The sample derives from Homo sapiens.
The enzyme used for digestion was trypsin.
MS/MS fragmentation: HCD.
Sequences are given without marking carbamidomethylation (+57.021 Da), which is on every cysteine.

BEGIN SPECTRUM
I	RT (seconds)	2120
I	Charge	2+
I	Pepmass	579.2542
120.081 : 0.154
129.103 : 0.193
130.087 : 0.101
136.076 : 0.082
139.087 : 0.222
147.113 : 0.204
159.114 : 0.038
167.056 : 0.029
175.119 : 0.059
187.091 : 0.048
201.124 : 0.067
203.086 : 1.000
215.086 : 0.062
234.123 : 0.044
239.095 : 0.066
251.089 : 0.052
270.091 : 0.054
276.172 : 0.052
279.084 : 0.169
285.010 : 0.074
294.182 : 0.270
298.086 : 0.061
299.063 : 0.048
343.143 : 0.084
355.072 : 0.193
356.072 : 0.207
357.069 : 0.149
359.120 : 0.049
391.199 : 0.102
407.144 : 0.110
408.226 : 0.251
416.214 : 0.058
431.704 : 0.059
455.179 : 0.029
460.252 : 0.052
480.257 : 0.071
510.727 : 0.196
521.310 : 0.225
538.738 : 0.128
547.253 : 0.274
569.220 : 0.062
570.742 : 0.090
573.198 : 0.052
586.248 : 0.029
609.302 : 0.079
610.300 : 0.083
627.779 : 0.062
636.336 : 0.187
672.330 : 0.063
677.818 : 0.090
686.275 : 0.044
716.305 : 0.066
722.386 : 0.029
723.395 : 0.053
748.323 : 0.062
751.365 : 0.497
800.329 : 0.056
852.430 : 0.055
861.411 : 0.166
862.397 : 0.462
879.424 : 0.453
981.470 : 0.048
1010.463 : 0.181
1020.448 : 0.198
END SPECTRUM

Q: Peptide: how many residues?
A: It has 9 residues.

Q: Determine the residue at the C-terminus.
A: Lysine, i.e. K.

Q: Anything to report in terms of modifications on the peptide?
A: Yes, it bears oxidation on M1.

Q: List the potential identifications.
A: M[Oxidation]MQDDLNFK
Probability: 90%
Next best: MM[Oxidation]QDDLNFK, probability 10%
Too few site-determining ions to place the modification firmly.

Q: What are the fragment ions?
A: 120.081 [immonium F], 129.103 [y1-H2O], 130.087 [y1-NH3], 147.113 [y1], 215.086 [b2-CH4SO], 251.089 [a2], 276.172 [y2-H2O], 279.084 [b2], 294.182 [y2], 343.143 [b3-CH4SO], 359.120 [QDD internal], 391.199 [y3-NH3], 407.144 [b3], 408.226 [y3], 431.704 [y7-NH3(2+)], 521.310 [y4], 547.253 [precursor-CH4SO(2+)], 570.742 [precursor-NH3(2+)], 573.198 [b5-CH4SO], 636.336 [y5], 751.365 [y6], 800.329 [b7-CH4SO], 861.411 [y7-H2O], 862.397 [y7-NH3], 879.424 [y7], 1010.463 [y8]

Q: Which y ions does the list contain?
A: y1, y2, y3, y4, y5, y6, y7 and y8.

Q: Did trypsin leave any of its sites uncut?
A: The peptide contains none.

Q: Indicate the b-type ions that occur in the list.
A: b2 and b3.

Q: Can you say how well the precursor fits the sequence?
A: m/z calculated: 579.2519. Resulting error: +3.9 ppm.